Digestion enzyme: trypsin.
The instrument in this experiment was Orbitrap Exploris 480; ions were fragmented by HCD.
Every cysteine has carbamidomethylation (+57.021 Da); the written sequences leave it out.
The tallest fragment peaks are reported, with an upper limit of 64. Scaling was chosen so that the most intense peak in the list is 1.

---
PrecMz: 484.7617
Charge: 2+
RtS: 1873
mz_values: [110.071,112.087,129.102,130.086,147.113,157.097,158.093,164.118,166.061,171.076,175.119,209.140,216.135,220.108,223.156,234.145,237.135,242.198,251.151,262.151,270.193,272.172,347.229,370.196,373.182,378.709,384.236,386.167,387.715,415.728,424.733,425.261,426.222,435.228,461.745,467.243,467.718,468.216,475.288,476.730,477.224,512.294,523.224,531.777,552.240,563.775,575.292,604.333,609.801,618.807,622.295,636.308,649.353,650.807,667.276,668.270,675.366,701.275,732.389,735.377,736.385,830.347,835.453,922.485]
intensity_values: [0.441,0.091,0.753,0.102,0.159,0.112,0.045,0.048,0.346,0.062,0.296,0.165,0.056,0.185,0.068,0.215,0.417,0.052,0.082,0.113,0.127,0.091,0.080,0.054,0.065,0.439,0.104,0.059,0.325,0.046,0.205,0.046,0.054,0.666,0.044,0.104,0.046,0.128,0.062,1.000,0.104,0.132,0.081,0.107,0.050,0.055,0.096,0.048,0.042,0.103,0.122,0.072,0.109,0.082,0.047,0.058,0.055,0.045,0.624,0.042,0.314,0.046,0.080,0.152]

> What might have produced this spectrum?
VHGAEGALSK
Probability correct: 0.99

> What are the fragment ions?
y1 147.113
y2 234.145
y3 347.229
y5 475.288
y6 604.333
y7 675.366
y8 732.389
y9++ 435.228
b2 237.135
b7 622.295
b8 735.377
y1-H2O 129.102
y1-NH3 130.086
y2-H2O 216.135
y9-H2O++ 426.222
a2 209.140
imm(H) 110.071

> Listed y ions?
y1, y2, y3, y5, y6, y7, y8 and y9.

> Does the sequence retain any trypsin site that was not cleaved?
No missed cleavages.

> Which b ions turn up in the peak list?
b2, b7 and b8.

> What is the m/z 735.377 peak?
At m/z 735.377 the ion is b8, which denotes the first 8 residues (VHGAEGAL), charge 1+.